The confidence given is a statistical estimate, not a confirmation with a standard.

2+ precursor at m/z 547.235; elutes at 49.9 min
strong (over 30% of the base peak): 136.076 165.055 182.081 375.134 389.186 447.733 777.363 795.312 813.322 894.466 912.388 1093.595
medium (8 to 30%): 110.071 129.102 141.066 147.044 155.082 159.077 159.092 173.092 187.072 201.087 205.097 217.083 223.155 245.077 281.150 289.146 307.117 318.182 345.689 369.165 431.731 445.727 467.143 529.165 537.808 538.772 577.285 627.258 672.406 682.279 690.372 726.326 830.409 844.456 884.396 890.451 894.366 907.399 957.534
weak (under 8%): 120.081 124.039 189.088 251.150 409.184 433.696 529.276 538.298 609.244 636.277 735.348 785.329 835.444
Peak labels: y1+ +Y = 182.081 | y2+ +V = 281.150 | y5+ +HSM = 636.277 | y6+ +V = 735.348 | y8+ +GD = 907.399 | b2+ +GE = 187.072 | b7+ = 682.279 | b8+ +M = 813.322 | b9+ +V = 912.388 | b8-H2O+ = 795.312 | a2+ = 159.077 | a8+ = 785.329 | a9+ = 884.396 | GDVH internal = 409.184 | immonium H = 110.071 | immonium Y = 136.076
Assignment: GEGDVHSMVY, very high
Mods: none
Chemical formula: C46H68N12O17S
Share of listed intensity explained: 35%
Cleavages seen: 6 of 9
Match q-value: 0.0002
Observed mass: 1092.455 Da
Residues the ladder does not order: G1-E2, G3-D4, H6-S7

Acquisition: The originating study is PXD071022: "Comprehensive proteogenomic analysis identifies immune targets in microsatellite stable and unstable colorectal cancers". The biological material was derived from Homo sapiens. Experimental condition: material: primary tumor tissue (colon); clinical group: colorectal signet ring cell carcinoma; extract: HLA class I peptides (W6/32 immunoprecipitation). There was no protease digestion in this experiment. For these measurements the instrument was Orbitrap Ascend.